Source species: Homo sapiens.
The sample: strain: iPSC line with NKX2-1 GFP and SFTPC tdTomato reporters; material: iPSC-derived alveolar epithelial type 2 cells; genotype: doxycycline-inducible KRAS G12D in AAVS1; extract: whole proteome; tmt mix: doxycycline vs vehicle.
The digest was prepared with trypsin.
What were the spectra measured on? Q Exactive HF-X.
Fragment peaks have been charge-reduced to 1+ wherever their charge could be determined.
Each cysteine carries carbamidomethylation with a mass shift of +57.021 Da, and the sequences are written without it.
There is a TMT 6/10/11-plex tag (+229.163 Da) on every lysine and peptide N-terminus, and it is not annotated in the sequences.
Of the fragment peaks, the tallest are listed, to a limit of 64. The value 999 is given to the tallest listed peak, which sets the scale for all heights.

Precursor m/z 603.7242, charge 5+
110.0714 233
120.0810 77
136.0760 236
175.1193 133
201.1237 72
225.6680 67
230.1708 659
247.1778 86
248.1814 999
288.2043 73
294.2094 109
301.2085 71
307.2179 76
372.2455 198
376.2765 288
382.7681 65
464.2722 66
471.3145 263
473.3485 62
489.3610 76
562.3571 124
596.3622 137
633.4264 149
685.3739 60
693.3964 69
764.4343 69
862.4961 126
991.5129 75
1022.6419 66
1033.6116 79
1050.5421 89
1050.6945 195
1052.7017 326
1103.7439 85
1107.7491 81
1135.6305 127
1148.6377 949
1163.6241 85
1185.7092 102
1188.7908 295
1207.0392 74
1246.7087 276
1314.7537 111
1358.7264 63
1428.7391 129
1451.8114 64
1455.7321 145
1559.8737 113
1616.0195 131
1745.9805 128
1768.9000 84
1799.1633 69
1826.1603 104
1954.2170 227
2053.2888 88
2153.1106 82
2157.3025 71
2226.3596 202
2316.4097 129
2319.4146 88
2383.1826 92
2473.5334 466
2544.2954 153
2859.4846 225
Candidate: unknown
Neutral mass: 3013.585 Da